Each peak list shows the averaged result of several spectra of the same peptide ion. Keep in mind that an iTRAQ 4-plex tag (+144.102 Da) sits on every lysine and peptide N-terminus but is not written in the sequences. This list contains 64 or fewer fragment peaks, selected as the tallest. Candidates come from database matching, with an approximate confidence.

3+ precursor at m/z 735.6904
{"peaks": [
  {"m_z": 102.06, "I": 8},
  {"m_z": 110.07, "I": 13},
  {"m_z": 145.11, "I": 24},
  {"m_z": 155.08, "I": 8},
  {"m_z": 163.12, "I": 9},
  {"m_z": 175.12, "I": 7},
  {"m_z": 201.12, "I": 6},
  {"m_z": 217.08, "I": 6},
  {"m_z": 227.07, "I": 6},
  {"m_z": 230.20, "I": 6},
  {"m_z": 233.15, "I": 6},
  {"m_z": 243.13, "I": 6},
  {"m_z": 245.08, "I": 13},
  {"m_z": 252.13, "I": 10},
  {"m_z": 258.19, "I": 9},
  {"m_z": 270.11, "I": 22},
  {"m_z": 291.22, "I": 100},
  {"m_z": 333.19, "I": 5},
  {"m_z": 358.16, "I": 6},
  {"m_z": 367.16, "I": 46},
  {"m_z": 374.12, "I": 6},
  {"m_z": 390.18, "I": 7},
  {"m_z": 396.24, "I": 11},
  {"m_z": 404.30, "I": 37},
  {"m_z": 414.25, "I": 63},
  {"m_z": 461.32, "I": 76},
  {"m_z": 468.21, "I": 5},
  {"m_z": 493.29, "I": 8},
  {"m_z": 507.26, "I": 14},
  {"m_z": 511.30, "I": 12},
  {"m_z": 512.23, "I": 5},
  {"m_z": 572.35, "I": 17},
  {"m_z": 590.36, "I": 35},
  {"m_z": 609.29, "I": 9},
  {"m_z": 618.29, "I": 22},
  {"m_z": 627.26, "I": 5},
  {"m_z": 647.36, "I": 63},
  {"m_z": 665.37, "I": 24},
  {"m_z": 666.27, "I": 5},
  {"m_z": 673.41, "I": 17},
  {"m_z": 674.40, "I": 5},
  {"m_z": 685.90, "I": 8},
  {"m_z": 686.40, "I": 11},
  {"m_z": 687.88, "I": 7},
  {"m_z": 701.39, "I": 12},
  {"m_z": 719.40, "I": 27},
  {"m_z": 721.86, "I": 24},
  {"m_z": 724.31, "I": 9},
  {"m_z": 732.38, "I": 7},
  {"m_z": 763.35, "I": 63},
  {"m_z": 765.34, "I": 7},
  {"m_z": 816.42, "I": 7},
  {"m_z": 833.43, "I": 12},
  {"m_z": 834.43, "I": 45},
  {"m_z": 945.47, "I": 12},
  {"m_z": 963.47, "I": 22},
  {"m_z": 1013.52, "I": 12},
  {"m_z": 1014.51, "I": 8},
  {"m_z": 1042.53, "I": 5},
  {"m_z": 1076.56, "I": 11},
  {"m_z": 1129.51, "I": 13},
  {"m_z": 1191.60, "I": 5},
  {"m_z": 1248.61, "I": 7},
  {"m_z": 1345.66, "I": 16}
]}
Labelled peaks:
mz,ion
102.06,immonium E
145.11,intact tag
155.08,int. PG
217.08,int. ED-CO
227.07,int. ED-H2O
230.20,a1
243.13,int. LE
245.08,int. ED
252.13,int. PPG
258.19,b1
270.11,int. PGD
291.22,y1
358.16,int. DLE
367.16,int. PPGD
374.12,int. EDE
404.30,y2
414.25,b3-H3PO4
461.32,y3
511.30,b4-H3PO4
512.23,b3
572.35,y4-H2O
590.36,y4
609.29,b4
627.26,int. PGDLED
665.37,b6-H3PO4
701.39,y5-H2O
719.40,y5
721.86,y12^2
763.35,b6
816.42,y6-H2O
834.43,y6
945.47,y7-H2O
963.47,y7
1076.56,y8
1129.51,b10
1191.60,y9
1248.61,y10
1345.66,y11
Candidate: ISS[Phospho]PPGPPGDLEDEEGLK (prob. 80%) / IS[Phospho]SPPGPPGDLEDEEGLK (prob. 20%)
Protein match: GRB10-interacting GYF protein 1 (Gigyf1, Q99MR1)
Location: 411-428
Species: Mus musculus

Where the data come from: The origin of the sample is Mus musculus. The fragments were produced by HCD.